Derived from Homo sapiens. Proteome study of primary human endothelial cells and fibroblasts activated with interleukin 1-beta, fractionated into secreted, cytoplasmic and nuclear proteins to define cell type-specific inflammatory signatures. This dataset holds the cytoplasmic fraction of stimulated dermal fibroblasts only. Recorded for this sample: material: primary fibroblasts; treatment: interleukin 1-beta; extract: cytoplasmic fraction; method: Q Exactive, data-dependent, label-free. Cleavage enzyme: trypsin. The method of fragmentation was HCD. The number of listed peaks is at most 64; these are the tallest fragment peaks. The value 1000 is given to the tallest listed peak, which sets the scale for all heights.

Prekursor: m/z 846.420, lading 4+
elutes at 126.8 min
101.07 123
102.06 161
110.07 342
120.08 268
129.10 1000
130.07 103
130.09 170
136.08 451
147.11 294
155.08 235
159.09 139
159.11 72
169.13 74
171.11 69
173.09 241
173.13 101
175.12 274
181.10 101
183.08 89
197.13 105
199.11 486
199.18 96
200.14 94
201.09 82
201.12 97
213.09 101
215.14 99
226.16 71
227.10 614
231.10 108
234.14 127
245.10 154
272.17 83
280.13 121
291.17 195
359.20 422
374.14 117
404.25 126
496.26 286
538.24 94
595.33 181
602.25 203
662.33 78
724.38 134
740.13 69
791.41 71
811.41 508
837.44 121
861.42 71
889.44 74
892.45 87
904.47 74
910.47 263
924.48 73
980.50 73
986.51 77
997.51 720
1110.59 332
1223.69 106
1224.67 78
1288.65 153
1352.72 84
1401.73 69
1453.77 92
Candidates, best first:
  EAPEPM[+15.9949]ELDGPKGTGYIKTELISVSEVHPSR	probable
Formula: C147H236N38O51S
Monoisotopic mass: 3381.6762 Da
Intensity explained: 60%
Source protein: Signal transducer and activator of transcription 1-alpha/beta (STAT1, P42224)
Protein positions: 686-716
Species: Homo sapiens
Order taken from the database: E1-A2, P3-K18, E20-L21, P29-S30
Peaks accounted for:
- a1, 102.06
- imm H, 110.07
- imm Y, 136.08
- int(GP), 155.08
- a2, 173.09
- int(IS-CO), 173.13
- y1, 175.12
- b2-H2O, 183.08
- int(PE-CO), 199.11
- b2, 201.09
- int(IS), 201.12
- int(TE-H2O), 213.09
- int(PK), 226.16
- int(PE), 227.10
- int(TE), 231.10
- int(PM[+15.9949]), 245.10
- b3-H2O, 280.13
- y3, 359.20
- int(EPM[+15.9949]), 374.14
- y4, 496.26
- y5, 595.33
- int(PM[+15.9949]ELD), 602.25
- y6, 724.38
- y7, 811.41
- y8, 910.47
- y9, 997.51
- y10, 1110.59
- y12, 1352.72
- y13, 1453.77